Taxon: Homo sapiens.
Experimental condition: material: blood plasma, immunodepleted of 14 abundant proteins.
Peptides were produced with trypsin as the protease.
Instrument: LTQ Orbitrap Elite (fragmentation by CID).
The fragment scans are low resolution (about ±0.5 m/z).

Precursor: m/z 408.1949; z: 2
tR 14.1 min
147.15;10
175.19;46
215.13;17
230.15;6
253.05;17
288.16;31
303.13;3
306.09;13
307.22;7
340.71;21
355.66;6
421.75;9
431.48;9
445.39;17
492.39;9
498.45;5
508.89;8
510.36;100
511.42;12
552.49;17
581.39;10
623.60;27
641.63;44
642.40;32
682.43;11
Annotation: {"y4+": 510.36, "y5+ +M": 641.63, "b3+ +SSM": 306.09, "y4-H2O+": 492.39, "y6-H2O++": 355.66, "b3-H2O+": 288.16, "a2+": 147.15, "y1+ or b2+": 175.19, "y4+ 13C": 511.42}
Match: SSMTPHR
Confidence: 85%
Molecular formula: C32H54N12O11S
Calculated monoisotopic mass: 814.3756 Da
Error: -0.4 ppm
Bonds covered: 2 of 6
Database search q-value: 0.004
Observed mass: 814.375 Da
Peptide ends: one end was not made by the enzyme